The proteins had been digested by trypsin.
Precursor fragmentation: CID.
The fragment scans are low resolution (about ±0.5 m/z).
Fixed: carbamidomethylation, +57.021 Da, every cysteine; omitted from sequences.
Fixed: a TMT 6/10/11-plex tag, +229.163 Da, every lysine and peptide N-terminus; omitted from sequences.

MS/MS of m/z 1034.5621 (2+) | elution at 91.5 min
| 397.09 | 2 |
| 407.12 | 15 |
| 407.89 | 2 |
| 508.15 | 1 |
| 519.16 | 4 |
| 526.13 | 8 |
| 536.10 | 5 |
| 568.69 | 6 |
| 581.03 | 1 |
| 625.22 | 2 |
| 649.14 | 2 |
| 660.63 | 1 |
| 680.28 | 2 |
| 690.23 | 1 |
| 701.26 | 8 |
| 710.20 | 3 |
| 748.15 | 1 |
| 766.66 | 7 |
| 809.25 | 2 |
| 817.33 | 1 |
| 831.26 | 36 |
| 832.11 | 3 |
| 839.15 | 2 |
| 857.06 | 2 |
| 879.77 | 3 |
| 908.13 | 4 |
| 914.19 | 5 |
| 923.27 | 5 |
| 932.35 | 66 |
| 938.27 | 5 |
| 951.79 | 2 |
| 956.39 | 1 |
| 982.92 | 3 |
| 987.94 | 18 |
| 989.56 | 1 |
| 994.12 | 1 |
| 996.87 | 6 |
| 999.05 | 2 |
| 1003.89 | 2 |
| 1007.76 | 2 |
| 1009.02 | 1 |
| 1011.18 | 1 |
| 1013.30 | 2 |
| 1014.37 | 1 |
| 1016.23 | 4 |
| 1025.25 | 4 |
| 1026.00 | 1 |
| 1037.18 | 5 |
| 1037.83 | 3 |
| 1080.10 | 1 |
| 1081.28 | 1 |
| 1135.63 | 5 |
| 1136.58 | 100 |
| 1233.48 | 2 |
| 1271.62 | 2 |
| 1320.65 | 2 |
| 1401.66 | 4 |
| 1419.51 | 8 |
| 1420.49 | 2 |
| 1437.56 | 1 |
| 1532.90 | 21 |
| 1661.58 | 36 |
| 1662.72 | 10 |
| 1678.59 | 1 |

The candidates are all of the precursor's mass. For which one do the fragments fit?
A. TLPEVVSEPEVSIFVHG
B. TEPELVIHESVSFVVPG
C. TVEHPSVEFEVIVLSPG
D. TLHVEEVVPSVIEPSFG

Final answer: D, TLHVEEVVPSVIEPSFG. Looking at matched b and y ions, we get 1 for A, 2 for B, 1 for C and 24 for D.

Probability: 0.99
Assignments: 407.12 is y4, 519.16 is y5-NH3, 536.10 is y5, 568.69 is b8²⁺, 649.14 is y6, 809.25 is b5, 831.26 is b13²⁺, 932.35 is y9, 938.27 is b6, 987.94 is b16-H2O²⁺, 1136.58 is b8, 1320.65 is b10, 1401.66 is b11-H2O, 1419.51 is b11, 1420.49 is b11 isotope, 1532.90 is b12, 1661.58 is b13, 1662.72 is b13 isotope